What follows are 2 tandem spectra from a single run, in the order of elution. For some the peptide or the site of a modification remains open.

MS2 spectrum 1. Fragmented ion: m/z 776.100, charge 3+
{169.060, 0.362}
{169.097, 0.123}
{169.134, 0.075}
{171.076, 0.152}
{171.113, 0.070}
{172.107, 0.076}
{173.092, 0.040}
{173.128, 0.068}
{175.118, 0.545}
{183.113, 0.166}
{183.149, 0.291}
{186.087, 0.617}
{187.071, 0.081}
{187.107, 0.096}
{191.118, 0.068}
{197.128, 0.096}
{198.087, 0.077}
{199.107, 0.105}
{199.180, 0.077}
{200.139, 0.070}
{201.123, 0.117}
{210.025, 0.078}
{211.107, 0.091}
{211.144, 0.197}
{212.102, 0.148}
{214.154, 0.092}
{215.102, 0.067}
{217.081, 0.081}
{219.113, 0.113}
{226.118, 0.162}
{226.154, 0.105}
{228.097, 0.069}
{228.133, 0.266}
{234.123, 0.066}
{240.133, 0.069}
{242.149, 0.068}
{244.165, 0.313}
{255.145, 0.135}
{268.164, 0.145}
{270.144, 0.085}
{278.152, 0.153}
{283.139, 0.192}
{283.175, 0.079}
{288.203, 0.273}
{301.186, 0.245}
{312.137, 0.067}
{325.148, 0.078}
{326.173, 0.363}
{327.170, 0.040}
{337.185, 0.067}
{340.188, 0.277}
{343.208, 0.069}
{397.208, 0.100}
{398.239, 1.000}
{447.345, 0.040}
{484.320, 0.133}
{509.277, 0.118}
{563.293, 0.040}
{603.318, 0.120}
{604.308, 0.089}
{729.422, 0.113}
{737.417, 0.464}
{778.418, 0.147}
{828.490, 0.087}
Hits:
* GQVGPGAGPLELEGVKVPLEPGPK at M+1: 60%
* anything else: 40%
Observed mass: 2325.278 Da (M+1 peak)
Explained peaks: 169.060 = b2-NH3, 186.087 = b2, 212.102 = int GPG, 226.118 = int PGA, 226.154 = y2-H2O, 244.165 = y2, 268.164 = int GPL, 283.139 = int GPGA, 283.175 = y3-H2O, 301.186 = y3, 325.148 = b4-NH3, 340.188 = int PLE, 397.208 = int GPLE, 398.239 = y4, 737.417 = y7

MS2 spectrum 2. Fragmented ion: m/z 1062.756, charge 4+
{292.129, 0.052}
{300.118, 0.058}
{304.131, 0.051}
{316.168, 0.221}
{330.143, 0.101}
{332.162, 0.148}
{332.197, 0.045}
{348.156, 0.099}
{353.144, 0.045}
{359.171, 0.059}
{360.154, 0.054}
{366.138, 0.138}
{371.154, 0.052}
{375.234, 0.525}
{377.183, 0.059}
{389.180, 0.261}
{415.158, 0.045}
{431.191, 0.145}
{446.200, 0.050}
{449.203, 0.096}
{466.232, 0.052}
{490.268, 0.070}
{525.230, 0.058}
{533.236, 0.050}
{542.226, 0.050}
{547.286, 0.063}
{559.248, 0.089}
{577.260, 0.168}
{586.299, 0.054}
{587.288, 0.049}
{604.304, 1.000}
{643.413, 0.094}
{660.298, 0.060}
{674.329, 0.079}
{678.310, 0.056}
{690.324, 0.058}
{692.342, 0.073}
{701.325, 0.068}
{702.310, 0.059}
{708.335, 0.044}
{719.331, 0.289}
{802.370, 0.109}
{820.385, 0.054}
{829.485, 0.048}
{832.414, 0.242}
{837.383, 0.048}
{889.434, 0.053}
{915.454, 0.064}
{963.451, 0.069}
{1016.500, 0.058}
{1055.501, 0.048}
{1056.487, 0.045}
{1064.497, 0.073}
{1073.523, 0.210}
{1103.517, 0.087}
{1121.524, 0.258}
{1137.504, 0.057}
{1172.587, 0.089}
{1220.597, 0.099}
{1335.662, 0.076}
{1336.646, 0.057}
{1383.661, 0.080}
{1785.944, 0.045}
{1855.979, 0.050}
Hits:
* M(ox)ALFQTPSYTQPYQGSSVTLSTEAFLYVGTMLDGGDLSR: 90%
PTMs: oxidation on M1 | Elemental formula: C188H287N45O63S2 | Calculated mass: 4247.0079 Da | Share of listed intensity explained: 67% | Protein's organism: Homo sapiens | Observed mass: 4246.995 Da
Explained peaks: 292.129 = int YQ, 330.143 = int PSY-H2O, 332.162 = b3, 332.197 = int ALF, 348.156 = int PSY, 359.171 = int FQT-H2O, 360.154 = int QGSS, 375.234 = y3, 377.183 = int FQT, 389.180 = int QPY, 446.200 = int PYQG, 449.203 = int TPSY, 490.268 = y4, 533.236 = int PYQGS, 547.286 = y5, 577.260 = int PSYTQ, 586.299 = y6-H2O, 587.288 = y6-NH3, 604.304 = y6, 690.324 = b6-H2O, 692.342 = y13++, 701.325 = y7-H2O, 702.310 = y7-NH3, 708.335 = b6, 719.331 = y7, 832.414 = y8, 963.451 = y9, 1016.500 = y19++, 1055.501 = b9, 1064.497 = y10, 1103.517 = y11-H2O, 1121.524 = y11, 1220.597 = y12, 1383.661 = y13

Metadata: The sample originates from Homo sapiens. The study asks whether protein cargo in exosomes stays ubiquitylated, by profiling the proteome and ubiquitylation sites of human urinary exosomes. Exosome proteins were fractionated and analysed as a total proteome. Ubiquitin-remnant peptides were enriched by immunoprecipitation to map ubiquitylation sites and linkage types. Urinary exosomes isolated from human urine; proteins digested, peptides fractionated for deep proteome analysis; ubiquitin-remnant (K-GG) peptides enriched by immunoprecipitation; LC-MS/MS on Q Exactive. Experimental condition: material: urinary exosomes. Digestion of the proteins employed trypsin. Dissociation method: HCD.